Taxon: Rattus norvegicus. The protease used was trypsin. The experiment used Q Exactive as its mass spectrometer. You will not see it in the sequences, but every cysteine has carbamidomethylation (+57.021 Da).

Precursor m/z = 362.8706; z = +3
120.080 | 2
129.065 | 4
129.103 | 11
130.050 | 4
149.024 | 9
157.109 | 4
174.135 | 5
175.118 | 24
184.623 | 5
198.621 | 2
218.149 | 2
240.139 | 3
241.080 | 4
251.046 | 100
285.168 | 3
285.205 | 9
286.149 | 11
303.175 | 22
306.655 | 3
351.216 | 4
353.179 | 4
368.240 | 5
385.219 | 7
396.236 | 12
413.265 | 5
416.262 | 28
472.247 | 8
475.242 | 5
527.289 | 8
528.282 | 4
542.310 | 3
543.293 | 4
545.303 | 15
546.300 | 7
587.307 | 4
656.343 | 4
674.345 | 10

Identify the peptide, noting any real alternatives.
RKQEELQR [99%]

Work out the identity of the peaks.
y1: 175.118
y2: 303.175
y3: 416.262
y4: 545.303
y5: 674.345
b2: 285.205
b3: 413.265
b4: 542.310
y1-18: 157.109
y2-18: 285.168
y2-17: 286.149
y4-18: 527.289
y4-17: 528.282
y5-18: 656.343
b3-17: 396.236
b3-17^2+: 198.621

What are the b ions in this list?
b2, b3 and b4.

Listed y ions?
y1, y2, y3, y4 and y5.

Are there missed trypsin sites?
2, namely after R1 and K2.